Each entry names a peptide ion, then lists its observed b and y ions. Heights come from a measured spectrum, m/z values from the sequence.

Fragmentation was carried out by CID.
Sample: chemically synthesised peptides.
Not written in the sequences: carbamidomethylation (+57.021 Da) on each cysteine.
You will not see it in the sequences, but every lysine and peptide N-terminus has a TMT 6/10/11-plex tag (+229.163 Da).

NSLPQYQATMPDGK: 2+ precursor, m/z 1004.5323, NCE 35
344.213[11.0] b1,
376.276[9.0] y1,
431.245[29.0] b2,
433.297[86.0] y2,
544.329[60.0] b3,
548.324[4.0] y3,
620.316[2.0] y9²⁺,
641.382[2.0] b4,
645.377[90.0] y4,
732.871[3.0] y11²⁺,
769.441[19.0] b5,
776.417[24.0] y5,
832.929[3.0] y13²⁺,
877.465[24.0] y6,
932.504[21.0] b6,
948.502[33.0] y7,
1060.562[29.0] b7,
1076.561[14.0] y8,
1131.600[21.0] b8,
1232.647[23.0] b9,
1239.624[13.0] y9,
1363.688[43.0] b10,
1367.683[2.0] y10,
1464.735[100.0] y11,
1575.767[43.0] b12,
1577.819[9.0] y12,
1632.789[4.0] b13,
1664.852[2.0] y13

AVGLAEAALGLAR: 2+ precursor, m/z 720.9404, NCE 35
246.156[2.7] y2,
301.207[47.9] b1,
359.240[9.6] y3,
400.276[2.7] b2,
416.262[21.9] y4,
457.297[42.5] b3,
521.306[2.7] y11²⁺,
529.346[21.9] y5,
570.381[67.1] b4,
600.383[23.3] y6,
641.418[6.8] b5,
671.420[67.1] y7,
770.461[63.0] b6,
800.462[1.4] y8,
841.498[67.1] b7,
871.500[76.7] y9,
912.535[100.0] b8,
1025.619[49.3] b9,
1082.641[45.2] b10,
1195.725[23.3] b11,
1266.762[27.4] b12

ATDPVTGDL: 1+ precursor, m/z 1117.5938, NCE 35
402.255[4.0] b2,
517.282[100.0] b3,
601.319[6.0] y6,
614.335[2.0] b4,
713.403[14.0] b5,
814.451[8.0] b6,
871.472[5.0] b7,
986.499[65.0] b8

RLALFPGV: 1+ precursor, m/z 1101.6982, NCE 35
386.271[17.0] b1,
419.229[2.0] y4,
499.355[9.0] b2,
570.393[17.0] b3,
683.477[38.0] b4,
716.434[1.0] y7,
830.545[100.0] b5,
927.598[34.0] b6,
984.619[47.0] b7

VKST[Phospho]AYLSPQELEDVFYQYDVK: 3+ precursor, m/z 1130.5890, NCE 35
329.239[3.0] b1,
343.752[3.0] b2²⁺,
376.276[100.0] y1,
377.221[37.0] y4²⁺,
387.268[2.0] b3²⁺,
441.250[3.0] y5²⁺,
475.344[28.0] y2,
477.775[1.0] b4²⁺,
513.293[3.0] b5²⁺,
522.782[4.0] y6²⁺,
590.371[27.0] y3,
594.825[11.0] b6²⁺,
596.316[6.0] y7²⁺,
645.850[6.0] y8²⁺,
651.367[13.0] b7²⁺,
686.497[21.0] b2,
694.883[2.0] b8²⁺,
703.364[35.0] y9²⁺,
743.410[26.0] b9²⁺,
753.434[33.0] y4,
767.885[3.0] y10²⁺,
773.529[5.0] b3,
807.439[12.0] b10²⁺,
824.427[4.0] y11²⁺,
871.960[13.0] b11²⁺,
881.493[32.0] y5,
888.948[5.0] y12²⁺,
928.502[23.0] b12²⁺,
952.978[6.0] y13²⁺,
954.543[6.0] b4,
993.023[40.0] b13²⁺,
1001.504[56.0] y14²⁺,
1025.580[5.0] b5,
1044.556[71.0] y6,
1045.020[38.0] y15²⁺,
1050.537[80.0] b14²⁺,
1100.071[53.0] b15²⁺,
1173.605[32.0] b16²⁺,
1183.094[3.0] y17²⁺,
1188.643[10.0] b6,
1191.625[69.0] y7,
1218.612[6.0] y18²⁺,
1255.137[14.0] b17²⁺,
1290.693[51.0] y8,
1301.727[18.0] b7,
1309.119[2.0] y19²⁺,
1319.166[21.0] b18²⁺,
1352.635[6.0] y20²⁺,
1388.759[6.0] b8,
1400.698[15.0] b19²⁺,
1405.720[19.0] y9,
1458.211[7.0] b20²⁺,
1485.812[10.0] b9,
1507.746[17.0] b21²⁺,
1531.264[2.0] y21²⁺,
1534.763[12.0] y10,
1613.870[2.0] b10,
1647.847[8.0] y11,
1742.913[1.0] b11,
1776.889[2.0] y12,
1985.040[1.0] b13

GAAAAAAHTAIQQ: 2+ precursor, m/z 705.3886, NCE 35
275.135[3.0] y2,
388.219[2.0] y3,
425.740[12.0] b8²⁺,
429.266[2.0] b3,
459.256[2.0] y4,
476.264[17.0] b9²⁺,
500.303[3.0] b4,
511.783[57.0] b10²⁺,
560.304[4.0] y5,
568.325[76.0] b11²⁺,
571.340[7.0] b5,
632.354[100.0] b12²⁺,
642.377[14.0] b6,
697.363[8.0] y6,
713.414[14.0] b7,
768.400[3.0] y7,
839.437[2.0] y8,
850.473[14.0] b8,
910.474[1.0] y9,
951.521[7.0] b9,
981.511[2.0] y10,
1022.558[7.0] b10,
1135.642[21.0] b11

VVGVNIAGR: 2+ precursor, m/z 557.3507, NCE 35
175.119[7.0] y1,
232.140[2.0] y2,
303.178[2.0] y3,
329.239[52.0] b1,
416.262[5.0] y4,
428.307[30.0] b2,
485.328[15.0] b3,
530.305[9.0] y5,
584.397[16.0] b4,
629.373[6.0] y6,
686.394[48.0] y7,
698.440[53.0] b5,
785.463[100.0] y8,
811.524[27.0] b6,
882.561[23.0] b7,
939.582[19.0] b8

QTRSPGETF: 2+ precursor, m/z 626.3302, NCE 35
267.134[14.0] y2,
351.708[9.0] b4²⁺,
358.229[14.0] b1,
396.177[2.0] y3,
397.196[2.0] y7²⁺,
400.235[7.0] b5²⁺,
428.746[11.0] b6²⁺,
447.719[2.0] y8²⁺,
453.198[3.0] y4,
459.276[13.0] b2,
493.267[100.0] b7²⁺,
543.791[87.0] b8²⁺,
550.251[26.0] y5,
615.378[12.0] b3,
637.283[8.0] y6,
702.410[12.0] b4,
793.384[8.0] y7,
856.484[3.0] b6,
894.432[17.0] y8,
985.526[11.0] b7,
1086.574[2.0] b8

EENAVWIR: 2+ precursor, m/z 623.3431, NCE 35
175.119[2.0] y1,
288.203[5.0] y2,
359.213[26.0] b1,
444.240[6.0] y7²⁺,
474.282[12.0] y3,
488.255[28.0] b2,
573.351[13.0] y4,
602.298[53.0] b3,
644.388[10.0] y5,
673.335[40.0] b4,
758.431[29.0] y6,
772.404[100.0] b5,
887.473[26.0] y7,
958.483[62.0] b6,
1071.567[39.0] b7

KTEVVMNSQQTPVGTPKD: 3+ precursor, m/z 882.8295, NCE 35
409.263[2.0] b3²⁺,
458.797[2.0] b4²⁺,
471.777[6.0] y7²⁺,
508.331[4.0] b5²⁺,
522.300[2.0] y8²⁺,
573.852[4.0] b6²⁺,
587.428[3.0] b1,
588.355[24.0] y3,
630.873[10.0] b7²⁺,
674.389[7.0] b8²⁺,
689.403[6.0] y4,
738.418[18.0] b9²⁺,
746.425[23.0] y5,
802.448[48.0] b10²⁺,
816.417[5.0] y13²⁺,
817.518[2.0] b3,
845.493[12.0] y6,
852.971[100.0] b11²⁺,
901.498[1.0] b12²⁺,
916.587[3.0] b4,
942.546[67.0] y7,
951.032[22.0] b13²⁺,
979.543[7.0] b14²⁺,
1015.655[5.0] b5,
1030.530[19.0] y17²⁺,
1043.593[13.0] y8,
1146.696[3.0] b6,
1171.652[3.0] y9,
1260.739[3.0] b7,
1347.771[2.0] b8,
1475.829[3.0] b9,
1603.888[2.0] b10,
1704.935[3.0] b11

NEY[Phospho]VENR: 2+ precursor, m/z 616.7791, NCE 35
175.119[5.0] y1,
259.140[1.0] y4²⁺,
289.162[65.0] y2,
344.213[15.0] b1,
418.204[11.0] y3,
445.176[10.0] y6²⁺,
473.256[37.0] b2,
517.273[10.0] y4,
716.285[19.0] b3,
760.303[21.0] y5,
815.354[31.0] b4,
889.345[10.0] y6,
944.396[100.0] b5,
1058.439[31.0] b6